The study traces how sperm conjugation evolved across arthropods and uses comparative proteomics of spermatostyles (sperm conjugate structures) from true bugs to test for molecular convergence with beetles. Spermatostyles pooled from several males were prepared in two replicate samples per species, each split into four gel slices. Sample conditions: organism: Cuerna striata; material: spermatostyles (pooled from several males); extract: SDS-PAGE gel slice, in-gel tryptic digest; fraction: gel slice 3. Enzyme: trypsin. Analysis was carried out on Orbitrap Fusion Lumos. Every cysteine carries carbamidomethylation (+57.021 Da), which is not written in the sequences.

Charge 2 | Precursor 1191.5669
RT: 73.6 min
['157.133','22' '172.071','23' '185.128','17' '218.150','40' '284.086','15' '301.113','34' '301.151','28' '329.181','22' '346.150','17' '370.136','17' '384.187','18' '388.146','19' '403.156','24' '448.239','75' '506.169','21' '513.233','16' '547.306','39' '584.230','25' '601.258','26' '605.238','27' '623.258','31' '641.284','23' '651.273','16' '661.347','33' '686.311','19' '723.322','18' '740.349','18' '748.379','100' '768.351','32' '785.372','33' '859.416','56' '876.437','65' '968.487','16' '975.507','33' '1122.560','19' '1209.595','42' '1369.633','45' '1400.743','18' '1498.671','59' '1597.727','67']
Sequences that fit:
- AINGESNVVECSFVQSNVTEAK	firm, 99%
Modifications: only the fixed ones
Calculated monoisotopic mass: 2381.1169 Da
Explained intensity: 73%
Backbone bonds with an ion: 14 of 21
Protein: Malate dehydrogenase (g.17591, A0A1B6F1E5)
Position in protein: 269-290
Residues the ladder does not order: A1-I2, N3-N7, T19-E20, A21-K22
What each peak is: 218.150 y2, 448.239 y4, 547.306 y5, 661.347 y6, 748.379 y7, 876.437 y8, 975.507 y9, 1122.560 y10, 1209.595 y11, 1369.633 y12, 1498.671 y13, 1597.727 y14, 185.128 b2, 686.311 b7, 785.372 b8, 329.181 y3-H2O, 859.416 y8-NH3, 768.351 b8-NH3, 157.133 a2, 172.071 NG internal, 301.113 NGE internal, 301.151 SNV internal, 388.146 NGES internal